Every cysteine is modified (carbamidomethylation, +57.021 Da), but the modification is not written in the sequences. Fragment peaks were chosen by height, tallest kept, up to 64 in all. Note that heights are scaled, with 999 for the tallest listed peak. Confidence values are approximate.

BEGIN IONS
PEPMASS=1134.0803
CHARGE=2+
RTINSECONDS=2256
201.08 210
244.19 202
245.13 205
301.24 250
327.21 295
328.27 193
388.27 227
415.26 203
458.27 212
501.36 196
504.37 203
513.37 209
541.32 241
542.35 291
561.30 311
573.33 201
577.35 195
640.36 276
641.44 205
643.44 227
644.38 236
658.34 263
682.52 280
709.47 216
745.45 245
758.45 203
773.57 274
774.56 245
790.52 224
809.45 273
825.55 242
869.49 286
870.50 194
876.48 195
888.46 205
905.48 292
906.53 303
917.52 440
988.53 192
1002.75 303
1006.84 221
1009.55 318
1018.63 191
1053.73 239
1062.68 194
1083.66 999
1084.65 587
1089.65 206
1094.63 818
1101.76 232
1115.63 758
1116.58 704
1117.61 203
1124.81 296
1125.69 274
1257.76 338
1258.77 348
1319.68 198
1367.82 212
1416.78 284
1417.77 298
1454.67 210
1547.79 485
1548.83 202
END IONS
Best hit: VTVDDKSYTPQ(deam)EISAMILQK
How sure: strong
Competing matches: VTVDDKSYTPQEISAMILQK isolated at M+1 [very weak]
The extra dalton could be deamidation or an isotope peak.
Modifications: deamidation on Q11; Precursor error: +2.5 ppm; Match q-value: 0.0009; Stretches of unproven order: V1-T2, V3-D4, Y8-T9, P10-I13, S14-M16, L18-K20
Assignments under the best match: b2 at 201.08, y3 at 388.27, b4 at 415.26, y4 at 501.36, b6-H2O at 640.36, b6 at 658.34, b7 at 745.45, y7 at 790.52, y15^2 at 869.49, b9 at 1009.55, b10-NH3 at 1089.65, y11 at 1258.77, b14-NH3 at 1547.79, b14-NH3+i at 1548.83

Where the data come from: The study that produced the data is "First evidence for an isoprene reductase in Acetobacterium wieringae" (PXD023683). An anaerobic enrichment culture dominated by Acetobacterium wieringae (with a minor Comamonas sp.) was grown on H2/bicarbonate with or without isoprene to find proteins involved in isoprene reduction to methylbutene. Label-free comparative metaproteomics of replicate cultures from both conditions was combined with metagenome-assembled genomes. Conditions of this sample: organism: enrichment culture (Acetobacterium wieringae and Comamonas sp.); material: cells; medium: H2/bicarbonate minimal medium; treatment: isoprene; time: 10 days. The digesting enzyme was trypsin. Instrument: Orbitrap Fusion Lumos, HCD. MS2 resolution: low (0.5 m/z tolerance).